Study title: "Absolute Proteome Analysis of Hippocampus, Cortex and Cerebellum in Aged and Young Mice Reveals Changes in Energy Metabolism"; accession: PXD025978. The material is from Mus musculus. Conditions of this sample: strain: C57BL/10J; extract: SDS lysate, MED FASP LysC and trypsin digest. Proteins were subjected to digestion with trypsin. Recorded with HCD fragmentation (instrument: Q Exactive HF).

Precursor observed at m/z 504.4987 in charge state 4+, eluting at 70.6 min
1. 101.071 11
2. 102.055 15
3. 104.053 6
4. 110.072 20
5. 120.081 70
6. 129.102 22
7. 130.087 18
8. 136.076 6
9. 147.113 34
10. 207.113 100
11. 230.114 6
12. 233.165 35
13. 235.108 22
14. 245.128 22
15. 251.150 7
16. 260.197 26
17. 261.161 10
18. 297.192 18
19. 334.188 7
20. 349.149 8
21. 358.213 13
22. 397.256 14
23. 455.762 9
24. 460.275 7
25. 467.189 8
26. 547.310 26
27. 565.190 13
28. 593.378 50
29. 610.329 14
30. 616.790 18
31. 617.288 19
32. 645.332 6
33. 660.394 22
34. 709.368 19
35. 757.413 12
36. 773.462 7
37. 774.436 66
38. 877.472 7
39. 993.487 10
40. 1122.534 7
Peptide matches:
1) EHEALEEATQSMWARVK - uncertain
Precursor neutral mass: 2013.966 Da
Labelled peaks:
m/z 147.113: y1
m/z 129.102: y1-H2O
m/z 110.072: immonium H
m/z 130.087: y1-NH3
m/z 102.055: a1
m/z 101.071: immonium Q
m/z 467.189: b4
m/z 877.472: y7
m/z 104.053: immonium M